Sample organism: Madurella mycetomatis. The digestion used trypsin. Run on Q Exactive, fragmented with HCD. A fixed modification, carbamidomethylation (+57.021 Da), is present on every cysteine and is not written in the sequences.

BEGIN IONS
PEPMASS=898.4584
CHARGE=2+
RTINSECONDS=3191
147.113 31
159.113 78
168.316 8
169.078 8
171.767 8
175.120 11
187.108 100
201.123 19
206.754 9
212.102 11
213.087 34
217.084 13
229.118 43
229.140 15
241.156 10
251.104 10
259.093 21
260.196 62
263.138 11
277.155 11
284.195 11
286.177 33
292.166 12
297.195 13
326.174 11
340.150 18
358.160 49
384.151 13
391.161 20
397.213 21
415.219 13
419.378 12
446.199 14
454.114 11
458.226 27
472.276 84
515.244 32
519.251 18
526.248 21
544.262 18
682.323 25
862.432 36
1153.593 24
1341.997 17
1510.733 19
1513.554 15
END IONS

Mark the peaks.
y1 +K (147.113) | y2 +L (260.196) | y4 +PD (472.276) | y7 +NEF (862.432) | y9 +YK (1153.593) | y12 +EEV (1510.733) | b2 +SV (187.108) | b3 +V (286.177) | b4 +E (415.219) | b5 +E (544.262) | b4-H2O (397.213) | b5-H2O (526.248) | a2 (159.113) | int VE-CO (201.123) | int PD (213.087) | int VE (229.118) | int EE (259.093) | int VY (263.138) | int YK (292.166) | int PDL (326.174) | int VEE-H2O (340.150) | int VEE (358.160) | int NEF (391.161)

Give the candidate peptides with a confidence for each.
SVVEEVYKNEFPDLK
Probability correct: 99%

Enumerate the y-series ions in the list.
y1, y2, y4, y7, y9 and y12.

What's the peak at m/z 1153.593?
The ion y9 gives the peak at m/z 1153.593; it corresponds to the last 9 residues (YKNEFPDLK), charge 1+.

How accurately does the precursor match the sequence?
-1.0 ppm, based on a calculated m/z of 898.4593.

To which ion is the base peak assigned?
The m/z 187.108 peak is b2, meaning the first 2 residues (SV), charge 1+.